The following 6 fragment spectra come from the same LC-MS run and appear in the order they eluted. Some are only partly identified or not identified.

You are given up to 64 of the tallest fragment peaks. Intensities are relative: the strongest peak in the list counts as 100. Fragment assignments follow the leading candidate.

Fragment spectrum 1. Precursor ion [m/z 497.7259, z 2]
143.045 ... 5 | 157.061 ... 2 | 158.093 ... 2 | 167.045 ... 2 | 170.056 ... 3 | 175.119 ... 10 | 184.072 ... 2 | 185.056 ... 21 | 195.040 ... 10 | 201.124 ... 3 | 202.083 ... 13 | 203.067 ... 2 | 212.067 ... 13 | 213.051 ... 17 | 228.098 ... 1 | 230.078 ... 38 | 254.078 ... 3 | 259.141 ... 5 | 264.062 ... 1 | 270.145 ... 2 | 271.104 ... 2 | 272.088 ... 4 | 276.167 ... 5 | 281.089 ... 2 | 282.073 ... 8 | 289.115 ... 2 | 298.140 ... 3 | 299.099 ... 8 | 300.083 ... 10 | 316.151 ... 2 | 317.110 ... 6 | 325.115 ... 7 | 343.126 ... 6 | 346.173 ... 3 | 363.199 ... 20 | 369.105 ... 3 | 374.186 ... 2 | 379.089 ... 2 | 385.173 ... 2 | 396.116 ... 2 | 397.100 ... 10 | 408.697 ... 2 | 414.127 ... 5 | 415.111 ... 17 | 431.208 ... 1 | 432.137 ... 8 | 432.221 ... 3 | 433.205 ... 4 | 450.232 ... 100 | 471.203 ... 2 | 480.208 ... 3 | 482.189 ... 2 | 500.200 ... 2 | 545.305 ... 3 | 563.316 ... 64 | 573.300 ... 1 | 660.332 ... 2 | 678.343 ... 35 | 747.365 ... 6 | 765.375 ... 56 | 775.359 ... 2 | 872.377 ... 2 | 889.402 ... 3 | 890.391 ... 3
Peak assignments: {"175.119": "y_1 +R", "276.167": "y_2 +T", "363.199": "y_3 +S", "450.232": "y_4 +S", "563.316": "y_5 +I", "678.343": "y_6 +D", "765.375": "y_7 +S", "230.078": "b_2 +N(+0.98)N", "317.110": "b_3 +S", "432.137": "b_4 +D", "158.093": "y_1-NH3", "259.141": "y_2-NH3", "346.173": "y_3-NH3", "432.221": "y_4-H2O", "433.205": "y_4-NH3", "545.305": "y_5-H2O", "660.332": "y_6-H2O", "747.365": "y_7-H2O", "374.186": "y_7-H2O++", "431.208": "y_8-H2O++", "212.067": "b_2-H2O", "213.051": "b_2-NH3", "299.099": "b_3-H2O", "300.083": "b_3-NH3", "414.127": "b_4-H2O", "415.111": "b_4-NH3", "202.083": "a_2", "289.115": "a_3", "185.056": "int SD-H2O", "201.124": "int IS", "203.067": "int SD", "298.140": "int SDI-H2O", "316.151": "int SDI"}
Interpretation: N(+0.98)NSDISSTR (probable, 95%) or NN(+0.98)SDISSTR (unlikely, 5%)
Mods: deamidation on N1; Source protein: Immunoglobulin heavy constant mu (IGHM, P01871)

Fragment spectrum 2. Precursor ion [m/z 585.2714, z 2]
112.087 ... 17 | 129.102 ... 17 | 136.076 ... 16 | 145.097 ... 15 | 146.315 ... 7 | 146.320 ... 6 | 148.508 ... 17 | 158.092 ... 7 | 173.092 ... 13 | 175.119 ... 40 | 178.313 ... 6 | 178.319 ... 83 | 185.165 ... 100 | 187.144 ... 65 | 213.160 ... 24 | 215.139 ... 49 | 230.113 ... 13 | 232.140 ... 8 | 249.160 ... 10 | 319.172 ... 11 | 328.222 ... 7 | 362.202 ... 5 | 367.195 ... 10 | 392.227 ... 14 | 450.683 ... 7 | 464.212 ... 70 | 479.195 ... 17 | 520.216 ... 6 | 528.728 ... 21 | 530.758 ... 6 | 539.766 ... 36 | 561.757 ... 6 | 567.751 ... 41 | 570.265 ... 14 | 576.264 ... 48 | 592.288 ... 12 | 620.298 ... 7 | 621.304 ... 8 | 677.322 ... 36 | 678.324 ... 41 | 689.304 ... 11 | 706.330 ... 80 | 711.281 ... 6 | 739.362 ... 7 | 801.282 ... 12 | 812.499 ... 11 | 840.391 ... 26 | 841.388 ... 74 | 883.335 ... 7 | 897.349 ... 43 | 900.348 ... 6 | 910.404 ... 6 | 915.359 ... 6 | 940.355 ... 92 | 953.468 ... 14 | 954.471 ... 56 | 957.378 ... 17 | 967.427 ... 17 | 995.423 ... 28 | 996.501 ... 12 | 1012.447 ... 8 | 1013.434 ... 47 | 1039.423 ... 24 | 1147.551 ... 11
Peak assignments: {"175.119": "y_1 +R", "232.140": "y_2 +G", "319.172": "y_3 +S", "592.288": "y_5 +LC(+57.02)", "706.330": "y_6 +N", "450.683": "y_8++ +GD(+21.98)", "957.378": "y_9 +G", "528.728": "y_10++ +V", "213.160": "b_2 +LV", "464.212": "b_5 +GGD(+21.98)", "995.423": "b_10", "158.092": "y_1-NH3", "689.304": "y_6-NH3", "883.335": "y_8-NH3", "940.355": "y_9-NH3", "1039.423": "y_10-NH3", "520.216": "y_10-NH3++", "185.165": "a_2", "967.427": "a_10", "576.264": "parent-H2O++", "112.087": "immonium R-NH3"}
Interpretation: LVGGDNLC(+57.02)SGR, carrying a sodium ion in place of a proton (+21.982 Da) at an undetermined site (probable, 90%)
Source protein: CD5 antigen-like (CD5L, O43866)

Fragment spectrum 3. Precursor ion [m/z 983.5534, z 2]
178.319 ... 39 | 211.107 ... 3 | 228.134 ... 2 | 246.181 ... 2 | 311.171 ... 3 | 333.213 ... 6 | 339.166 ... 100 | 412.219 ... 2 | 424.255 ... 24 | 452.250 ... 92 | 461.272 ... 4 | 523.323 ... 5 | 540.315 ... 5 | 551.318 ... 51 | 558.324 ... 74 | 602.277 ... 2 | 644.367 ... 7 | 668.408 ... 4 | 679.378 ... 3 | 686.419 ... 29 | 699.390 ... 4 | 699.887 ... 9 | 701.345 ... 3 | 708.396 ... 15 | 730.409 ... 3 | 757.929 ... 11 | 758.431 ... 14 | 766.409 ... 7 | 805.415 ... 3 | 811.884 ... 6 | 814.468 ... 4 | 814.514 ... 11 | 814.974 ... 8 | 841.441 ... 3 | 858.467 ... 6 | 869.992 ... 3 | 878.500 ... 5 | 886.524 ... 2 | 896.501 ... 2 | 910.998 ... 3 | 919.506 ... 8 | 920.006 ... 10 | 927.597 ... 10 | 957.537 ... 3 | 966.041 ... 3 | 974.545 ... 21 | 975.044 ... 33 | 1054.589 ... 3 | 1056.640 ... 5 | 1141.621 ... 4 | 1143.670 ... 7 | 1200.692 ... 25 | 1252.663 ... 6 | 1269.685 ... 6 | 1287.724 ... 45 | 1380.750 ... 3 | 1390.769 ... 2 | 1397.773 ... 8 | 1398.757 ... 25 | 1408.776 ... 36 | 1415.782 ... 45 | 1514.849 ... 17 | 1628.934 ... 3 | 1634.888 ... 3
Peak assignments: {"1269.685": "y_13", "1397.773": "y_14 +Q", "699.390": "y_14++", "228.134": "b_2 +QV", "1252.663": "y_13-NH3", "1380.750": "y_14-NH3", "211.107": "b_2-NH3", "339.166": "b_3-NH3", "452.250": "b_4-NH3", "551.318": "b_5-NH3", "679.378": "b_6-NH3", "766.409": "b_7-NH3", "974.545": "parent-NH3++", "424.255": "int VVQP", "699.887": "y_14++ isotope", "975.044": "parent-NH3++ isotope"}
Interpretation: QVQLVQSGGGVVQPGRSLR isolated at M+1 (unlikely, 30%) or QVQLVQ(+0.98)SGGGVVQPGRSLR (unlikely, 20%) or QVQ(+0.98)LVQSGGGVVQPGRSLR (unlikely, 10%)

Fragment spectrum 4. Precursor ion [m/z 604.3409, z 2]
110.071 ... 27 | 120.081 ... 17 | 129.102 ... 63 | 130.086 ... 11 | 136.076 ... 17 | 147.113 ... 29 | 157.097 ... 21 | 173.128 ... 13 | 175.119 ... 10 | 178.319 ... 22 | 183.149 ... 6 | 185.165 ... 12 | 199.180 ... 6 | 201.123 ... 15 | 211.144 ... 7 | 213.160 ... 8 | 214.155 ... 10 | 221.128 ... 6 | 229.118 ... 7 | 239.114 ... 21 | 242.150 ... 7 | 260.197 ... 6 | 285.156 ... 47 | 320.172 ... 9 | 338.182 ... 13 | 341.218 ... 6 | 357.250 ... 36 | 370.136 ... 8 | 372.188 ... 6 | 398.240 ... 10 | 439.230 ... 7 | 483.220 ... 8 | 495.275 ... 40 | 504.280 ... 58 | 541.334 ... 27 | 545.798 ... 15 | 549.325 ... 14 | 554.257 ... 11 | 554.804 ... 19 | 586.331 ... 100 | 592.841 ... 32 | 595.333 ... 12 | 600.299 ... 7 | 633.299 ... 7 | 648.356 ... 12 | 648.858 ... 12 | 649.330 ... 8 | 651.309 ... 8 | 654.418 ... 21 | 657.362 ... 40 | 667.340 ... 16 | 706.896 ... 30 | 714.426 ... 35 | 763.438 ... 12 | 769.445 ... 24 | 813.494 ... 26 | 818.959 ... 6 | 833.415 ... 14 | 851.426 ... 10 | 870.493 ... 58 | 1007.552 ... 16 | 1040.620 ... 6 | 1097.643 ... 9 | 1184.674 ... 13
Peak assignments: {"147.113": "y_1 +K", "260.197": "y_2 +L", "357.250": "y_3 +P", "541.334": "y_5 +PS", "654.418": "y_6 +L", "769.445": "y_7 +D", "870.493": "y_8 +T", "1007.552": "y_9 +H", "504.280": "y_9++", "554.804": "y_10++ +T", "201.123": "b_2 +VT", "338.182": "b_3 +H", "439.230": "b_4 +T", "554.257": "b_5 +D", "667.340": "b_6 +L", "851.426": "b_8 +PS", "129.102": "y_1-H2O", "130.086": "y_1-NH3", "495.275": "y_9-H2O++", "545.798": "y_10-H2O++", "320.172": "b_3-H2O", "649.330": "b_6-H2O", "833.415": "b_8-H2O", "173.128": "a_2", "595.333": "parent-H2O++", "183.149": "int LP-CO", "211.144": "int LP", "229.118": "int DL", "239.114": "int TH", "110.071": "immonium H"}
Interpretation: VTHTDLPSPLK (confident, 99%)
Mods: none

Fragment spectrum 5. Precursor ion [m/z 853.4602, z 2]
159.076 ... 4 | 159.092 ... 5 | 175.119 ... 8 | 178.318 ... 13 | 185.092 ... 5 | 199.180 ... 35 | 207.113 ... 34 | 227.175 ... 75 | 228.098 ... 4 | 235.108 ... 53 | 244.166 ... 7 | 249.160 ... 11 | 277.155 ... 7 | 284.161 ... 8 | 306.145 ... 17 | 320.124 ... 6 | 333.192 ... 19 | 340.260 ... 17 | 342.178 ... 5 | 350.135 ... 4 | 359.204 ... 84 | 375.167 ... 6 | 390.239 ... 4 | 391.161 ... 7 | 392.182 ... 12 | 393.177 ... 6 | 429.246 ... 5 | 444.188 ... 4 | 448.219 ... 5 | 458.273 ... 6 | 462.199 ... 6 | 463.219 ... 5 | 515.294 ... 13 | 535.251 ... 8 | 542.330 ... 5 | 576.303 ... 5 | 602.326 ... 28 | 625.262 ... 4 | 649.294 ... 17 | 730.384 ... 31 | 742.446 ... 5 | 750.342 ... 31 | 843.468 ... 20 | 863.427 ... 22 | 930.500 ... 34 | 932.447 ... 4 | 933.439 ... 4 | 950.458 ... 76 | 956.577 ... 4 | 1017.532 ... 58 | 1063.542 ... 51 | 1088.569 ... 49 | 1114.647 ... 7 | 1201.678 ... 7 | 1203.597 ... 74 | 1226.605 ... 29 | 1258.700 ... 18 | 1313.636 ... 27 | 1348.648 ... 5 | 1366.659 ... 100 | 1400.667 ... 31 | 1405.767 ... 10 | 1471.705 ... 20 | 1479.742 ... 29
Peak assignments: {"175.119": "y_1 +R", "359.204": "y_3 +PS", "458.273": "y_4 +V", "515.294": "y_5 +G", "602.326": "y_6 +S", "730.384": "y_7 +Q", "843.468": "y_8 +L", "1203.597": "y_12", "1366.659": "y_13 +Y", "1479.742": "y_14 +I", "227.175": "b_2 +LL", "340.260": "b_3 +I", "342.178": "y_3-NH3", "1348.648": "y_13-H2O", "199.180": "a_2", "159.076": "int SA", "185.092": "int PS", "249.160": "int IY-CO", "277.155": "int IY", "284.161": "int VPS", "390.239": "int LIY"}
Interpretation: LLIYSASN(+0.98)LQSGVPSR (probable, 95%)
Mods: deamidation on N8; Source protein: Probable non-functional immunoglobulinn kappa variable 1-37 (IGKV1-37, A0A075B6S9)

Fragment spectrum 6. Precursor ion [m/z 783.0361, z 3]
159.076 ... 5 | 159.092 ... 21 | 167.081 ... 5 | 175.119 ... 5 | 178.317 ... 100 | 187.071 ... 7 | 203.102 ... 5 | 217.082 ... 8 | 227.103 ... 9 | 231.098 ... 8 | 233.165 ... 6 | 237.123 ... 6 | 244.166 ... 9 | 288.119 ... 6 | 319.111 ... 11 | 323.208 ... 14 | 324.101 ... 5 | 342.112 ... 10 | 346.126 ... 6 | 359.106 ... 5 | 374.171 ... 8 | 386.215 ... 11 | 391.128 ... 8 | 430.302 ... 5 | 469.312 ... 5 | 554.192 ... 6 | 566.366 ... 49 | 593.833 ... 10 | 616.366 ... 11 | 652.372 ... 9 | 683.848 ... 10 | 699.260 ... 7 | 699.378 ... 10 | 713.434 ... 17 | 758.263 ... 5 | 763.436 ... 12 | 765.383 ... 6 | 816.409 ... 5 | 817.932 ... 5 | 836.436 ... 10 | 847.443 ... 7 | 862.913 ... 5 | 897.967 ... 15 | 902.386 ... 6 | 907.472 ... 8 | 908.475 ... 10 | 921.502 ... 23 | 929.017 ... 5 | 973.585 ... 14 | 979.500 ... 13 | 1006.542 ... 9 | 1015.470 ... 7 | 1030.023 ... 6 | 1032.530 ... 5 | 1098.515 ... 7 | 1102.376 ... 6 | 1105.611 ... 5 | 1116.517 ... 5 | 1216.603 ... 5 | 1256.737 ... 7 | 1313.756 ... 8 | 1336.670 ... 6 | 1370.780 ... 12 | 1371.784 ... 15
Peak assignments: {"175.119": "y_1 +R", "386.215": "y_3 +PN", "699.378": "y_6 +EAL", "836.436": "y_7 +H", "907.472": "y_8 +A", "1006.542": "y_9 +V", "1105.611": "y_10 +V", "683.848": "y_12++ +TC(+57.02)", "765.383": "y_13++ +Y", "159.092": "immonium W", "908.475": "y_8 isotope"}
Interpretation: EWNTGETYTC(+57.02)VVAHEALPNR (probable, 90%)
Mods: carbamidomethylation on C10; Source protein: Immunoglobulin heavy constant mu (IGHM, P01871)

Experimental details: Organism: Homo sapiens. Sample conditions: method: Orbitrap Fusion Lumos, trypsin digest, EThcD. Proteins were proteolysed with trypsin. MS/MS fragmentation: HCD.